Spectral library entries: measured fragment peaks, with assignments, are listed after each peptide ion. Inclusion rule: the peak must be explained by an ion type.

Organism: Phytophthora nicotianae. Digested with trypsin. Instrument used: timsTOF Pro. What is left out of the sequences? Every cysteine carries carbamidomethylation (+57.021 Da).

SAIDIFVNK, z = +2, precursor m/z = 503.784
244.163	11	a(3)
261.159	42	y(2)
360.230	67	y(3)
376.188	34	int DIF
387.190	47	b(4)
475.256	21	int DIFV
500.276	21	b(5)
507.296	177	y(4)
603.360	31	y(5)-NH3
620.381	292	y(5)
735.404	999	y(6)
848.492	579	y(7)
919.530	34	y(8)
Reliability: 99%

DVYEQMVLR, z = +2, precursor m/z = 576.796
288.203	51	y(2)
387.274	40	y(3)
518.312	276	y(4)
646.373	585	y(5)
757.406	35	y(6)-H2O
758.392	48	y(6)-NH3
775.416	819	y(6)
938.480	999	y(7)
Reliability: 99%